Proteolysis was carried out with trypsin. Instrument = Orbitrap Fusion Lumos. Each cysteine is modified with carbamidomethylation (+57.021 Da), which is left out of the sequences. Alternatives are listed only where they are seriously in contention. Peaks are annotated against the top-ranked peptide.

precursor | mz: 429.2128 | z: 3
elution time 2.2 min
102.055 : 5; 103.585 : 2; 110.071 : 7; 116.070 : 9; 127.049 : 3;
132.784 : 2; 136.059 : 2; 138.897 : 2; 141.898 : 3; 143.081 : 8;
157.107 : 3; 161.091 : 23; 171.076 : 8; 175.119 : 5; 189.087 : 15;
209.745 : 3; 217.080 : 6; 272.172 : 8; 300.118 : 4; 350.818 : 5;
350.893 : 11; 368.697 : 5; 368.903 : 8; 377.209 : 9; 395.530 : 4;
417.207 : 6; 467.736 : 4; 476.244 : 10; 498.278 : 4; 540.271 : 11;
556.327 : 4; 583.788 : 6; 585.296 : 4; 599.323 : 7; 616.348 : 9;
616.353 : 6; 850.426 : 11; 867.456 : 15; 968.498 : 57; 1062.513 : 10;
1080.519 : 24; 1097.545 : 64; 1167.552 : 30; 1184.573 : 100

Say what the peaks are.
y1 (175.119) | y2 (272.172) | y5 (616.353) | y6^2+ (377.209) | y7 (867.456) | y8 (968.498) | y9 (1097.545) | y10 (1184.573) | y10^3+ (395.530) | b2 (189.087) | y1-H2O (157.107) | y4-NH3 (498.278) | y5-NH3 (599.323) | y6-NH3^2+ (368.697) | y7-NH3 (850.426) | y8-NH3^2+ (476.244) | y9-NH3 (1080.519) | y9-H2O^2+ (540.271) | y10-NH3 (1167.552) | y10-H2O^2+ (583.788) | b2-H2O (171.076) | b3-H2O (300.118) | a2 (161.091) | internal SE (217.080) | immonium E (102.055) | immonium H (110.071)

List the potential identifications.
  TSETNHTSRPR (confidence 0.99)